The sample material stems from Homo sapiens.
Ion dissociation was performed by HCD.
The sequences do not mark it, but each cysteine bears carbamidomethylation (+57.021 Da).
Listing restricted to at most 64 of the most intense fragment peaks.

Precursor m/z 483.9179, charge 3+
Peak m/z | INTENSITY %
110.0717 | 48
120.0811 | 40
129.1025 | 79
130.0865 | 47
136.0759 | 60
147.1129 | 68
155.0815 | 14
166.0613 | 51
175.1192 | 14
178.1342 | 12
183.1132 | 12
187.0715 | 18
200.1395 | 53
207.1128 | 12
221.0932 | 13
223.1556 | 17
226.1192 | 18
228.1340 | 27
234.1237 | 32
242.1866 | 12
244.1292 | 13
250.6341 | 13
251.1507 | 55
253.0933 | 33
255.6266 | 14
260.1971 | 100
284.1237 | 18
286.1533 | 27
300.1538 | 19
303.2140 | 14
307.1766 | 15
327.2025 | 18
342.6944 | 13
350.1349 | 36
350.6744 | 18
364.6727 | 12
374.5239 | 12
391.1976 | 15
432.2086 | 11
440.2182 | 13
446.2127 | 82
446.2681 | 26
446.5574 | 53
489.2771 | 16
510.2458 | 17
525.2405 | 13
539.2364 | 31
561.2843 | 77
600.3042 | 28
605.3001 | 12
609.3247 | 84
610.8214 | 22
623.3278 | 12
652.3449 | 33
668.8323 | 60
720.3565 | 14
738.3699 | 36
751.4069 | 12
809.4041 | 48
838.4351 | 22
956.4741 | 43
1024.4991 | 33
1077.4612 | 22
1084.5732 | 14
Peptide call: IHDKFAEYGEIK (secure)
Error: +1.3 ppm
Matched intensity: 53%
Protein: RNA-binding protein 8A (RBM8A, Q9Y5S9)
Location: 89-100
Stretches of unproven order: Y8-E10
Fragment matches: 110.0717 immonium H; 120.0811 immonium F; 129.1025 y(1)-H2O; 130.0865 y(1)-NH3; 136.0759 immonium Y; 147.1129 y(1); 187.0715 internal-GE; 221.0932 internal-YG; 223.1556 a(2); 242.1866 y(2)-H2O; 244.1292 internal-DK; 251.1507 b(2); 253.0933 internal-HD; 260.1971 y(2); 300.1538 internal-GEI; 350.1349 internal-EYG; 391.1976 internal-DKF; 600.3042 y(10)++; 609.3247 y(5); 623.3278 b(5)-H2O; 668.8323 y(11)++; 720.3565 y(6)-H2O; 738.3699 y(6); 809.4041 y(7); 956.4741 y(8); 1084.5732 y(9)